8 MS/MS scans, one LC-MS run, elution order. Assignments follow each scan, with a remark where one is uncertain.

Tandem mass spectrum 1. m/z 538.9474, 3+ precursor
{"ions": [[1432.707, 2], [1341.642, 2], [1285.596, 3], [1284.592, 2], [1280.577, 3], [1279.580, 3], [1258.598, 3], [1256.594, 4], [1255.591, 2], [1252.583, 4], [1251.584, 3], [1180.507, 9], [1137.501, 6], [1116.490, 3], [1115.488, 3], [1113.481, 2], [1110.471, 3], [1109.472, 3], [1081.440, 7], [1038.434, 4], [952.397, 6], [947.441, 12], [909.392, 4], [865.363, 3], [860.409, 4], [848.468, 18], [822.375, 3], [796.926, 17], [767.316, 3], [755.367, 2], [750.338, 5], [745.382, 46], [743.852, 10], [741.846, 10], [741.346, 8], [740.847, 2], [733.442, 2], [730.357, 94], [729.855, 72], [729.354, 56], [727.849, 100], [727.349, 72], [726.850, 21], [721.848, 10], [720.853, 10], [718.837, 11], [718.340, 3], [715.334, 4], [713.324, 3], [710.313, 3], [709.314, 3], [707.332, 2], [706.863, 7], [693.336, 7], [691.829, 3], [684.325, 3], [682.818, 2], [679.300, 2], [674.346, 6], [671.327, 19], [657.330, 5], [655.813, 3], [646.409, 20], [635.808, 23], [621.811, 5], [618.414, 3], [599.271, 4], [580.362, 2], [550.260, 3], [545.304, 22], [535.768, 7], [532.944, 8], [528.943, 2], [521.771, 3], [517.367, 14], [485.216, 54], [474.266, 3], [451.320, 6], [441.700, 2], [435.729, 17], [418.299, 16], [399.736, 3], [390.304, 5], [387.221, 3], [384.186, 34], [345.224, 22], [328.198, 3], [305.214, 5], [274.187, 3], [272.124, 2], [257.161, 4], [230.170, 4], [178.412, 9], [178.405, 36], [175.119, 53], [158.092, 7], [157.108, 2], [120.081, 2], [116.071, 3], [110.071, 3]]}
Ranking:
1. (tmtpro)-LVESDAEAEAVR + a sodium ion in place of a proton (+21.982 Da) (site open)	very likely
Fragment matches:
m/z 175.119: y1
m/z 274.187: y2
m/z 345.224: y3
m/z 474.266: y4
m/z 545.304: y5
m/z 674.346: y6
m/z 745.382: y7
m/z 441.700: y8 2+
m/z 485.216: y9 2+
m/z 599.271: y11 2+
m/z 418.299: b1
m/z 517.367: b2
m/z 646.409: b3
m/z 733.442: b4
m/z 1341.642: b10
m/z 157.108: y1-H2O
m/z 158.092: y1-NH3
m/z 257.161: y2-NH3
m/z 328.198: y3-NH3
m/z 865.363: y8-NH3
m/z 952.397: y9-NH3
m/z 1081.440: y10-NH3
m/z 1180.507: y11-NH3
m/z 390.304: a1
m/z 618.414: a3
m/z 532.944: p-H2O 3+
m/z 272.124: int. AEA
m/z 305.214: cleaved tag

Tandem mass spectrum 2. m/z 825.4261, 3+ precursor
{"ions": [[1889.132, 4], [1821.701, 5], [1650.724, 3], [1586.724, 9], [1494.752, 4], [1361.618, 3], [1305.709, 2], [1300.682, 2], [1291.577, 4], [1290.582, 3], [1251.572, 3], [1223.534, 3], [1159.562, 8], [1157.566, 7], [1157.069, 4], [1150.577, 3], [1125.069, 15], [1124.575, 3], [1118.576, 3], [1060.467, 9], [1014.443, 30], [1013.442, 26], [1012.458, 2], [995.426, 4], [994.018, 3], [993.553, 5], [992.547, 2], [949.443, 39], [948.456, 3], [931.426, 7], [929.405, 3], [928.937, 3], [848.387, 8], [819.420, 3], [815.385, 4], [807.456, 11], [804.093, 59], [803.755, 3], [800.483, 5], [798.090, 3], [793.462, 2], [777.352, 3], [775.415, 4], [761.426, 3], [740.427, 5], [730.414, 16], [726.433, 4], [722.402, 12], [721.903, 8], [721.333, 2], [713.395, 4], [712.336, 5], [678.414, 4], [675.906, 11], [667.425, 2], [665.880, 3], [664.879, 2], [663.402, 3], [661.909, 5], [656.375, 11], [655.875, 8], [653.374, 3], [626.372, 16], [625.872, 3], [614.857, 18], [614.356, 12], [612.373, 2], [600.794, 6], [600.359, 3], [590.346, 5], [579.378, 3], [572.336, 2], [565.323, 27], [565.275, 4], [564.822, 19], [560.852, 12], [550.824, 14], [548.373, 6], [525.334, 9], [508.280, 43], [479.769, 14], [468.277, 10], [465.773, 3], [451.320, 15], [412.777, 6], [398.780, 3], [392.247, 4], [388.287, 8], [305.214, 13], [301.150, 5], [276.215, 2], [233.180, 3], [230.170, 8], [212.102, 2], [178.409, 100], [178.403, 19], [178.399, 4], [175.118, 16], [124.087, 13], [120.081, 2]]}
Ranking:
1. (tmtpro)-SK(tmtpro)PGAAMVEM(ox)ADGYAVD(-h2o)R	long shot
2. (tmtpro)-SK(tmtpro)PGAAMVEM(ox)AD(-h2o)GYAVDR	long shot
Localization is not certain.
Fragment matches (top candidate):
m/z 175.118: y1
m/z 777.352: y7
m/z 848.387: y8
m/z 995.426: y9
m/z 1223.534: y11
m/z 1650.724: y16
m/z 392.247: b1
m/z 412.777: b2 2+
m/z 525.334: b5 2+
m/z 560.852: b6 2+
m/z 626.372: b7 2+
m/z 675.906: b8 2+
m/z 740.427: b9 2+
m/z 1150.577: b17 2+
m/z 931.426: y9-CH4SO
m/z 1060.467: y10-CH4SO
m/z 1290.582: y12-CH4SO
m/z 1361.618: y13-CH4SO
m/z 1586.724: y16-CH4SO
m/z 804.093: p-CH4SO 3+
m/z 819.420: p-H2O 3+
m/z 305.214: cleaved tag
m/z 1291.577: y12-CH4SO 13C

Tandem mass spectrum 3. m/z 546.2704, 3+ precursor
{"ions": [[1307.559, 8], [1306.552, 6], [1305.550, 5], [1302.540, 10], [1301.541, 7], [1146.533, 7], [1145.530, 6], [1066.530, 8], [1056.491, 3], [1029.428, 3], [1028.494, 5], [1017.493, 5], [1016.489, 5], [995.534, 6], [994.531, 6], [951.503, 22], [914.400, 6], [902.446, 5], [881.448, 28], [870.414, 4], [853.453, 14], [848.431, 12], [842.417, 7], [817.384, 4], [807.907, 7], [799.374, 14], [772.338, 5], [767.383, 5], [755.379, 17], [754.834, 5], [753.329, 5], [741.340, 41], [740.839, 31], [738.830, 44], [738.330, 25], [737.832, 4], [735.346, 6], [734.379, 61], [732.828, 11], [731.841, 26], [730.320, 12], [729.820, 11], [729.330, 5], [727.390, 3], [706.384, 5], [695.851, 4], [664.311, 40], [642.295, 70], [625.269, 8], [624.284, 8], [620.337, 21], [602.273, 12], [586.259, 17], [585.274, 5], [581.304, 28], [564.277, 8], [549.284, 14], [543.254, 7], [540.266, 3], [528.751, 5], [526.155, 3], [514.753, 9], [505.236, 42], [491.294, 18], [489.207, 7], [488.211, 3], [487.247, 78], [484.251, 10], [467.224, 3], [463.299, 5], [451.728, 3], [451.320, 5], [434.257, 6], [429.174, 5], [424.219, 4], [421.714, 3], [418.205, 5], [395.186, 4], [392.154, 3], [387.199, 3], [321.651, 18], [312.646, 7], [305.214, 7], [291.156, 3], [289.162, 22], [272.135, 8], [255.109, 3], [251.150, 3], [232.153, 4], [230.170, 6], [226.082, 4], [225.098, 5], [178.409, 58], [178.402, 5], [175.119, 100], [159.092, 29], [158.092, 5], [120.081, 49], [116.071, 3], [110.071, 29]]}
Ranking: not identified

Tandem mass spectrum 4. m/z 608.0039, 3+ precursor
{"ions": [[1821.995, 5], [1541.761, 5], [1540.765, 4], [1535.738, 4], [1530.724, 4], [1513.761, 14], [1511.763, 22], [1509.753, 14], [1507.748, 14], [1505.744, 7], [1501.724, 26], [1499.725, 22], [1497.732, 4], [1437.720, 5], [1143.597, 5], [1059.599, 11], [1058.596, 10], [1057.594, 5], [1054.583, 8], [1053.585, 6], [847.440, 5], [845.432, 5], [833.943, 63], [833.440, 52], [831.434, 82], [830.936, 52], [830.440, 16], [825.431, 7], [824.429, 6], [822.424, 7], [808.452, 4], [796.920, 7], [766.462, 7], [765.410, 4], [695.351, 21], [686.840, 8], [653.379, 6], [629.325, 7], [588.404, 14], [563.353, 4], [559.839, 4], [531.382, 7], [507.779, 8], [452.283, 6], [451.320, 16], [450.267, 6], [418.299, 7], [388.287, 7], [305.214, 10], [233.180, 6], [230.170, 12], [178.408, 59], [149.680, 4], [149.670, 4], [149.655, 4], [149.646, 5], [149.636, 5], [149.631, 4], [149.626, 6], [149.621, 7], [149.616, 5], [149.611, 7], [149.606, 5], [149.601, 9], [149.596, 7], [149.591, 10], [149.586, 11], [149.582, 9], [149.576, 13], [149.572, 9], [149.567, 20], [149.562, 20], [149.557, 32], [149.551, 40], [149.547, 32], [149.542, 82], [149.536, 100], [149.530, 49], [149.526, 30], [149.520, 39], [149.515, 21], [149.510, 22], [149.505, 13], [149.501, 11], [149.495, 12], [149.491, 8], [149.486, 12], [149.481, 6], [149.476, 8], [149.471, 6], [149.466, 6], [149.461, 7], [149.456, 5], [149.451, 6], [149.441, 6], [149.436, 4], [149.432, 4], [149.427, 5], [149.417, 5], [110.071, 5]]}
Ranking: not identified

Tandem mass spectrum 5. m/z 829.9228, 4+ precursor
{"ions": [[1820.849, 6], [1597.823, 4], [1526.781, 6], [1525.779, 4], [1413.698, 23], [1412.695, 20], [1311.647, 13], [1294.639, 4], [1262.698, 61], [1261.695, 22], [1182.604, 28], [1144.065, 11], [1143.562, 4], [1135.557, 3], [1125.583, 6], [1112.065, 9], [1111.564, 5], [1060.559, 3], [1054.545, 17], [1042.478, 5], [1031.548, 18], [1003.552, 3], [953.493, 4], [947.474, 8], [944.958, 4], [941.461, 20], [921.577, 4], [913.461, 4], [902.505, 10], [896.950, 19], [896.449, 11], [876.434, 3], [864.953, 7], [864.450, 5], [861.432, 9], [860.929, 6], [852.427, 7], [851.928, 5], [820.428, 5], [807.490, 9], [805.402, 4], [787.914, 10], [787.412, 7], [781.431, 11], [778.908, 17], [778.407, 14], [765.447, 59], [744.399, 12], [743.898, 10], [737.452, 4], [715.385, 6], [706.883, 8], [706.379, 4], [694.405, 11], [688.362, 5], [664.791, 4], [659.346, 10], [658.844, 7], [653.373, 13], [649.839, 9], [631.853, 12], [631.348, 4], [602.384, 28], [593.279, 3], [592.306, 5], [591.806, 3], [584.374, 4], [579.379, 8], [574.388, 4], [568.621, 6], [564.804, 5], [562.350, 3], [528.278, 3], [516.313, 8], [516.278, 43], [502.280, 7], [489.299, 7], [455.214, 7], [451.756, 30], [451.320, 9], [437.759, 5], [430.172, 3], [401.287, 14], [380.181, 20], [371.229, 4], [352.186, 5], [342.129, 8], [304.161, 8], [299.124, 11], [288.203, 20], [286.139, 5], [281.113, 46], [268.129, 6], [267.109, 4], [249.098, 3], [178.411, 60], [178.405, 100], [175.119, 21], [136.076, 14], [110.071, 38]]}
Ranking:
1. (tmtpro)-PSIYHEPSTIGSM(ox)ALTEGALC(cam)QHDLIR	near certain
PTMs: a TMTpro tag on the N-terminus, oxidation on M13 and carbamidomethylation on C21
Molecular formula: C137[13C]7H231N37[15N]2O46S2
Explained intensity: 57%
Cleavages seen: 24 of 26
Fragment matches:
m/z 175.119: y1
m/z 288.203: y2
m/z 401.287: y3
m/z 516.313: y4
m/z 653.373: y5
m/z 781.431: y6
m/z 941.461: y7
m/z 1054.545: y8
m/z 352.186: y8 3+
m/z 1125.583: y9
m/z 1182.604: y10
m/z 591.806: y10 2+
m/z 1311.647: y11
m/z 1412.695: y12
m/z 1525.779: y13
m/z 1143.562: y21 2+
m/z 489.299: b2
m/z 602.384: b3
m/z 765.447: b4
m/z 902.505: b5
m/z 451.756: b5 2+
m/z 1031.548: b6
m/z 516.278: b6 2+
m/z 564.804: b7 2+
m/z 658.844: b9 2+
m/z 715.385: b10 2+
m/z 743.898: b11 2+
m/z 787.412: b12 2+
m/z 860.929: b13 2+
m/z 896.449: b14 2+
m/z 1111.564: y21-CH4SO 2+
m/z 584.374: b3-H2O
m/z 649.839: b9-H2O 2+
m/z 706.379: b10-H2O 2+
m/z 778.407: b12-H2O 2+
m/z 851.928: b13-H2O 2+
m/z 574.388: a3
m/z 737.452: a4
m/z 1003.552: a6
m/z 249.098: int. HE-H2O
m/z 267.109: int. HE
m/z 268.129: int. PST-H2O
m/z 286.139: int. PST
m/z 430.172: int. YHE
m/z 110.071: imm H
m/z 136.076: imm Y
m/z 659.346: b9 2+ 13C
m/z 744.399: b11 2+ 13C
m/z 778.908: b12-H2O 2+ 13C
m/z 787.914: b12 2+ 13C
m/z 852.427: b13-H2O 2+ 13C
m/z 861.432: b13 2+ 13C
m/z 896.950: b14 2+ 13C
m/z 1112.065: y21-CH4SO 2+ 13C
m/z 1413.698: y12 13C
m/z 1526.781: y13 13C

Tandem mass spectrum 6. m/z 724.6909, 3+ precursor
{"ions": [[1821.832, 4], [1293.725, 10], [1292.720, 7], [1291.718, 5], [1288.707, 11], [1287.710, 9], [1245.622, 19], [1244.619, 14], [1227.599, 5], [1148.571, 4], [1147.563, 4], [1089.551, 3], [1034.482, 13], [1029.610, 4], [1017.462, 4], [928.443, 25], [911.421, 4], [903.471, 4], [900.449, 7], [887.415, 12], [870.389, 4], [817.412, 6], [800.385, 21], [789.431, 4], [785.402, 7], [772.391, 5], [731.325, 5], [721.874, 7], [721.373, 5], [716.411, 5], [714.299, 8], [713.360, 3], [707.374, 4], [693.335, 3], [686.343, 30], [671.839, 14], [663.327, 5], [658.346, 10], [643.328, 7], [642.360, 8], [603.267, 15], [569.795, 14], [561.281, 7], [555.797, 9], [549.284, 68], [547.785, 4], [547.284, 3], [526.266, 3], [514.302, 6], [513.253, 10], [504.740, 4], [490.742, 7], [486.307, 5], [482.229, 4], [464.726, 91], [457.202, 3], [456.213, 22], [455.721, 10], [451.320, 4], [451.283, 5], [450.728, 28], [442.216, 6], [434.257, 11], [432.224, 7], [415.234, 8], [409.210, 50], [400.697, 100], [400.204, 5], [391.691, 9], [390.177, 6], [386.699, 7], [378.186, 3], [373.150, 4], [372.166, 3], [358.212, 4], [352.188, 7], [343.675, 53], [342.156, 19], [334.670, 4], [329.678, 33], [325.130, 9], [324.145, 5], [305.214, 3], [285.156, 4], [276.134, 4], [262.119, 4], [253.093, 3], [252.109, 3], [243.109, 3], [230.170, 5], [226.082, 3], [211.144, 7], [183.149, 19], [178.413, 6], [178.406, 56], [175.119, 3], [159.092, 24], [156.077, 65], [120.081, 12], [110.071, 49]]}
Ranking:
1. (tmtpro)-EDHNQPLFGVQFNWH	near certain
PTMs: a TMTpro tag on the N-terminus
Molecular formula: C94[13C]7H139N25[15N]2O27
Explained intensity: 72%
Cleavages seen: 13 of 14
Fragment matches:
m/z 156.077: y1
m/z 342.156: y2
m/z 603.267: y4
m/z 731.325: y5
m/z 887.415: y7
m/z 1034.482: y8
m/z 1147.563: y9
m/z 1244.619: y10
m/z 434.257: b1
m/z 549.284: b2
m/z 686.343: b3
m/z 343.675: b3 2+
m/z 800.385: b4
m/z 400.697: b4 2+
m/z 928.443: b5
m/z 464.726: b5 2+
m/z 513.253: b6 2+
m/z 569.795: b7 2+
m/z 643.328: b8 2+
m/z 671.839: b9 2+
m/z 721.373: b10 2+
m/z 785.402: b11 2+
m/z 324.145: y2-H2O
m/z 714.299: y5-NH3
m/z 870.389: y7-NH3
m/z 1017.462: y8-NH3
m/z 1227.599: y10-NH3
m/z 334.670: b3-H2O 2+
m/z 391.691: b4-H2O 2+
m/z 911.421: b5-NH3
m/z 455.721: b5-H2O 2+
m/z 456.213: b5-NH3 2+
m/z 504.740: b6-NH3 2+
m/z 561.281: b7-NH3 2+
m/z 663.327: b9-NH3 2+
m/z 658.346: a3
m/z 772.391: a4
m/z 900.449: a5
m/z 183.149: int. PL-CO
m/z 211.144: int. PL
m/z 243.109: int. NQ
m/z 252.109: int. HN
m/z 253.093: int. DH
m/z 262.119: int. FN
m/z 276.134: int. QF
m/z 285.156: int. GVQ
m/z 358.212: int. PLF
m/z 390.177: int. QFN
m/z 415.234: int. PLFG
m/z 432.224: int. FGVQ
m/z 514.302: int. PLFGV
m/z 642.360: int. PLFGVQ
m/z 110.071: imm H
m/z 120.081: imm F
m/z 159.092: imm W
m/z 305.214: cleaved tag
m/z 721.874: b10 2+ 13C
m/z 1148.571: y9 13C
m/z 1245.622: y10 13C

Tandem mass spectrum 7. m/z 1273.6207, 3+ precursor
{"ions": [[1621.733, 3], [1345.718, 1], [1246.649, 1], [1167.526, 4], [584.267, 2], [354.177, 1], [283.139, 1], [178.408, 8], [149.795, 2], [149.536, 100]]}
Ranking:
1. (tmtpro)-LGLGIDEDEVAAEEPNAAVPDEIPPLEGDEDAS(-h2o)R	long shot
2. (tmtpro)-LGLGIDEDEVAAEEPNAAVPDEIPPLEGD(-h2o)EDASR	long shot
3. (tmtpro)-LGLGIDEDEVAAEEPNAAVPDEIPPLEGDED(-h2o)ASR	long shot
4. (tmtpro)-LGLGIDEDEVAAEEPNAAVPDEIPPLEGDE(-h2o)DASR	long shot
Localization is not certain.
Fragment matches (top candidate):
m/z 1167.526: y11
m/z 584.267: y11 2+
m/z 1621.733: y15
m/z 1246.649: b9
m/z 1345.718: b10

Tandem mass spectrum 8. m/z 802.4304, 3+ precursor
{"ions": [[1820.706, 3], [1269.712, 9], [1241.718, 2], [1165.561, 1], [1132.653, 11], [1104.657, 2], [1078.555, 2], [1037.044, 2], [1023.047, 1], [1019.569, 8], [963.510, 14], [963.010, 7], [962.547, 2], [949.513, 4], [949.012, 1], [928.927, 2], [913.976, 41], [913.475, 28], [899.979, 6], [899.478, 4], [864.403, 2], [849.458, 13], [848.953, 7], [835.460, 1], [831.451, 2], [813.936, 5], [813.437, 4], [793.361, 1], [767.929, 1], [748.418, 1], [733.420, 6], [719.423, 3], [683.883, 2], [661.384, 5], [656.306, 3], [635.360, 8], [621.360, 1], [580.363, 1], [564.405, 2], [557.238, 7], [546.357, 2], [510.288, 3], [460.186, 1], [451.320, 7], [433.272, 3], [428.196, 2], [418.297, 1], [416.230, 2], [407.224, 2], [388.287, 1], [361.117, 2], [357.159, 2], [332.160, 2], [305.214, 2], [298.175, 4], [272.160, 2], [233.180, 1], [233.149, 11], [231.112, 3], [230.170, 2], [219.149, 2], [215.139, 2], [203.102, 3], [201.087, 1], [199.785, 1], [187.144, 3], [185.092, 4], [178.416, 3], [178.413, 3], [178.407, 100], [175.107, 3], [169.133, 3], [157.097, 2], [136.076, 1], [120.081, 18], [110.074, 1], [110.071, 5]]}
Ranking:
1. (tmtpro)-QLDSTIGIHPVC(cam)AEVFTTL	near certain
PTMs: a TMTpro tag on the N-terminus and carbamidomethylation on C12
Molecular formula: C101[13C]7H174N24[15N]2O33S
Explained intensity: 56%
Cleavages seen: 16 of 18
Fragment matches:
m/z 233.149: y2
m/z 433.272: b1
m/z 546.357: b2
m/z 661.384: b3
m/z 748.418: b4
m/z 849.458: b5
m/z 962.547: b6
m/z 1019.569: b7
m/z 1132.653: b8
m/z 1269.712: b9
m/z 635.360: b9 2+
m/z 683.883: b10 2+
m/z 733.420: b11 2+
m/z 813.437: b12 2+
m/z 848.953: b13 2+
m/z 913.475: b14 2+
m/z 963.010: b15 2+
m/z 215.139: y2-H2O
m/z 831.451: b5-H2O
m/z 1078.555: b17-NH3 2+
m/z 1104.657: a8
m/z 1241.718: a9
m/z 272.160: int. TIG
m/z 357.159: int. PVC(cam)
m/z 361.117: int. C(cam)AE
m/z 428.196: int. PVC(cam)A
m/z 460.186: int. VC(cam)AE
m/z 557.238: int. PVC(cam)AE
m/z 656.306: int. PVC(cam)AEV
m/z 110.071: imm H
m/z 120.081: imm F
m/z 305.214: cleaved tag
m/z 813.936: b12 2+ 13C
m/z 913.976: b14 2+ 13C
m/z 963.510: b15 2+ 13C

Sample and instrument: Sample source (organism): Homo sapiens. The protease used was trypsin. Instrument = Orbitrap Fusion Lumos; fragmentation = HCD.